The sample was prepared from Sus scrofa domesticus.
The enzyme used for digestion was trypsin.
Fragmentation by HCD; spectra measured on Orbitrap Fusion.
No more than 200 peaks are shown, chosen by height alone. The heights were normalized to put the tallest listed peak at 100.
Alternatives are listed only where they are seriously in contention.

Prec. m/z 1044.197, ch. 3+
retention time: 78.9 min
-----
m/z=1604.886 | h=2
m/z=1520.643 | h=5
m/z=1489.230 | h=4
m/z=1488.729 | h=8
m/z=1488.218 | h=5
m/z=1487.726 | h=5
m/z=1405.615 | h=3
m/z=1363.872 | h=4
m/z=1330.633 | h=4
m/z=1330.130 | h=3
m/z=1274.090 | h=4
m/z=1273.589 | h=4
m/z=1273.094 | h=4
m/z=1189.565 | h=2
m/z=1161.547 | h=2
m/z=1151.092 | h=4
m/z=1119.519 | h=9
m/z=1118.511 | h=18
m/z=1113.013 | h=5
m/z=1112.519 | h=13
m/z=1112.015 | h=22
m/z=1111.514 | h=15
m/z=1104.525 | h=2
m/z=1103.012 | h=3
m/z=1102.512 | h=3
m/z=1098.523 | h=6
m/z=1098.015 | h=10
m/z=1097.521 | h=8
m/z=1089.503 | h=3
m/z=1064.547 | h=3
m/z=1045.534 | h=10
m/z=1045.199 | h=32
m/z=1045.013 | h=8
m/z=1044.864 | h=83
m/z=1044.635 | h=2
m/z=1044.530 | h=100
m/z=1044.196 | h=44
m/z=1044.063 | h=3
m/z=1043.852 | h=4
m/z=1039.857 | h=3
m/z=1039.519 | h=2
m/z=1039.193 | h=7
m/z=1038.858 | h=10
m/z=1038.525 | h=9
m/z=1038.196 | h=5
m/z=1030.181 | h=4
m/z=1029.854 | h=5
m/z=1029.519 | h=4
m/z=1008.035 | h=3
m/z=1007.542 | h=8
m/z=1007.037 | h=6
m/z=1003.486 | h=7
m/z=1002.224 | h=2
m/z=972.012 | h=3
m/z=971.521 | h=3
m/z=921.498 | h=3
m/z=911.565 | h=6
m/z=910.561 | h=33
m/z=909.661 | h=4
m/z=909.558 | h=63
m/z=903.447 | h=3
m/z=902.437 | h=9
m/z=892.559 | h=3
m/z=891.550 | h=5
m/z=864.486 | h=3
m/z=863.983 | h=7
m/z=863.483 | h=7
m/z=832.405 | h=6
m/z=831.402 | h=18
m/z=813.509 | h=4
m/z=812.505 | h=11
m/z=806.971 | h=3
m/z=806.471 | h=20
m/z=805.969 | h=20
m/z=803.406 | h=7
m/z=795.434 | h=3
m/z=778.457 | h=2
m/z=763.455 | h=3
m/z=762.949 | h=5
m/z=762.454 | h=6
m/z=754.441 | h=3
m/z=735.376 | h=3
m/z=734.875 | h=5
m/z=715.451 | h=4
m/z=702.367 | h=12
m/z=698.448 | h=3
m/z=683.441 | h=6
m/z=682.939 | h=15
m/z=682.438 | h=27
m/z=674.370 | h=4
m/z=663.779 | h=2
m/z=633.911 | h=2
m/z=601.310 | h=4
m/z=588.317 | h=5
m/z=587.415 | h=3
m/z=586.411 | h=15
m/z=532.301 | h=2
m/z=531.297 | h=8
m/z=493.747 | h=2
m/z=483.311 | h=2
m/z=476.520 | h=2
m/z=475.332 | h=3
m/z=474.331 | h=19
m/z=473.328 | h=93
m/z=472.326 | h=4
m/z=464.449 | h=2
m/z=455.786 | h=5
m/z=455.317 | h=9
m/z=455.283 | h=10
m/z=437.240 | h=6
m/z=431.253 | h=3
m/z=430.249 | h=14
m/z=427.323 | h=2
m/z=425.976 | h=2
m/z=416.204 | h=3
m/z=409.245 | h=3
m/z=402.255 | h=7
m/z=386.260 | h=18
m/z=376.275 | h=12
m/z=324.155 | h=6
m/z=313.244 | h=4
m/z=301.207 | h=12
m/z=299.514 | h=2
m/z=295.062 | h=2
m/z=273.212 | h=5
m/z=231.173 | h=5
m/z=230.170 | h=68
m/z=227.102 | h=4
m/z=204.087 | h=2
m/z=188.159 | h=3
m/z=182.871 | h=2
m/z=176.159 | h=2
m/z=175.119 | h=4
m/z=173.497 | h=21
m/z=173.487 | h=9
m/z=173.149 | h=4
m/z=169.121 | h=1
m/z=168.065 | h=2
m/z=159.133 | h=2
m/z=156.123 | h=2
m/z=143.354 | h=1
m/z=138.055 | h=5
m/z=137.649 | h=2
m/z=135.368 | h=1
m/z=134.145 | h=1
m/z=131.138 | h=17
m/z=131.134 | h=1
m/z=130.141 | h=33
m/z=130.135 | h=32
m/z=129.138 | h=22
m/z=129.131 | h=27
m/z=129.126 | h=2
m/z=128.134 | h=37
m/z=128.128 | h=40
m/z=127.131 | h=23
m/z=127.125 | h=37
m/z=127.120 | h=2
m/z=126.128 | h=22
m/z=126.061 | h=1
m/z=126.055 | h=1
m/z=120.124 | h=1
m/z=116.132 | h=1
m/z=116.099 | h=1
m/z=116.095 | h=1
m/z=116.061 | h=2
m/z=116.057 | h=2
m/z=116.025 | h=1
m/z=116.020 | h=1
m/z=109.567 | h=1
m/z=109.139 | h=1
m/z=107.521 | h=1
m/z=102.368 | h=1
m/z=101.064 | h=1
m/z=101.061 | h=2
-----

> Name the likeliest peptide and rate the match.
1. [+229.1629]-AETGNEATDATDDSC[+57.0215]PK[+229.1629]PPEIPK[+229.1629] | secure

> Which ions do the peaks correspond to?
126.13 reporter, 127.12 reporter, 127.13 reporter, 127.13 reporter, 128.13 reporter, 128.13 reporter, 129.13 reporter, 129.13 reporter, 129.14 reporter, 130.14 reporter, 130.14 reporter, 131.13 reporter, 131.14 reporter, 227.10 int(PE), 230.17 tag ion, 231.17 tag ion M+1, 273.21 a(1), 301.21 b(1), 324.16 int(PPE), 376.28 y(1), 402.26 a(2), 430.25 b(2), 431.25 b(2) M+1, 437.24 int(PPEI), 455.28 y(6)^2, 455.32 y(2)-H2O, 455.79 y(6)^2 M+1, 473.33 y(2), 474.33 y(2) M+1, 475.33 y(2) M+2, 531.30 b(3), 532.30 b(3) M+1, 586.41 y(3), 587.42 y(3) M+1, 588.32 b(4), 633.91 y(7)^2, 674.37 a(5), 682.44 y(8)^2, 682.94 y(8)^2 M+1, 683.44 y(8)^2 M+2, 702.37 b(5), 715.45 y(4), 762.45 y(9)^2, 762.95 y(9)^2 M+1, 763.46 y(9)^2 M+2, 803.41 a(6), 805.97 y(10)^2, 806.47 y(10)^2 M+1, 806.97 y(10)^2 M+2, 812.51 y(5), 813.51 y(5) M+1, 831.40 b(6), 832.41 b(6) M+1, 863.48 y(11)^2, 863.98 y(11)^2 M+1, 864.49 y(11)^2 M+2, 891.55 y(6)-H2O, 892.56 y(6)-H2O M+1, 902.44 b(7), 903.45 b(7) M+1, 909.56 y(6), 910.56 y(6) M+1, 911.57 y(6) M+2, 971.52 y(13)^2, 1003.49 b(8), 1007.04 y(14)^2, 1007.54 y(14)^2 M+1, 1008.04 y(14)^2 M+2, 1038.20 p-H2O^3, 1038.53 p-H2O^3 M+1, 1038.86 p-H2O^3 M+2, 1039.19 p-H2O^3 M+3, 1044.20 p^3, 1044.53 p^3 M+1, 1044.86 p^3 M+2, 1045.20 p^3 M+3, 1064.55 y(15)^2, 1102.51 b(17)-H2O^2, 1103.01 b(17)-H2O^2 M+1, 1111.51 b(17)^2, 1112.02 b(17)^2 M+1, 1112.52 b(17)^2 M+2, 1113.01 b(17)^2 M+3, 1118.51 b(9), 1119.52 b(9) M+1, 1273.09 b(20)^2, 1273.59 b(20)^2 M+1, 1274.09 b(20)^2 M+2, 1363.87 y(8), 1405.62 b(12), 1520.64 b(13)

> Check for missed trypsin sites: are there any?
Zero missed sites.

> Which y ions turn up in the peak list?
y1, y2, y3, y4, y5, y6, y7, y8, y9, y10, y11, y13, y14 and y15.

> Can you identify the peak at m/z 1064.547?
Identity of m/z 1064.547: y(15)^2 - the last 15 residues (DATDDSCPKPPEIPK), charge 2+.